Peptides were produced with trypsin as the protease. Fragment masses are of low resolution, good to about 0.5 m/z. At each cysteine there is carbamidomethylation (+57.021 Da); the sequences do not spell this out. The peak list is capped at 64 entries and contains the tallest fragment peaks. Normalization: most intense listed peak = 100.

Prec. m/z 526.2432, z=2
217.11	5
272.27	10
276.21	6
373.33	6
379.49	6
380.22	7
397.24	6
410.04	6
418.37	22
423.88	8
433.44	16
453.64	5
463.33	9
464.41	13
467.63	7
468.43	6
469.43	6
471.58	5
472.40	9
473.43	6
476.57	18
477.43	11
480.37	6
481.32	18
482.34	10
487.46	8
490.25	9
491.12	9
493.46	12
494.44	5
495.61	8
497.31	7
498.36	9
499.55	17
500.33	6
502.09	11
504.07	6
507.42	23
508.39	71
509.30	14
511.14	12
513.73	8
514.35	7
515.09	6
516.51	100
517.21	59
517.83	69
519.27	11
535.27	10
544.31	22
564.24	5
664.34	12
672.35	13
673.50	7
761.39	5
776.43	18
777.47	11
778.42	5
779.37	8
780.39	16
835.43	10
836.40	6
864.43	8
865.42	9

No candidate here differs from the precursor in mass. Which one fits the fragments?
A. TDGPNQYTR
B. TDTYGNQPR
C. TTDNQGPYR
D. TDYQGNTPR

Option D. How many b and y ions match? 6 for A, 7 for B, 0 for C and 11 for D.

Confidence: 99%
Peak labels:
  217.11 b2
  272.27 y2
  373.33 y3
  380.22 b3
  418.37 y7++
  490.25 b4-H2O
  491.12 b4-NH3
  508.39 b4
  509.30 b4 M+1
  517.21 p-H2O++
  544.31 y5
  672.35 y6
  673.50 y6 M+1
  780.39 b7
  835.43 y7
  836.40 y7 M+1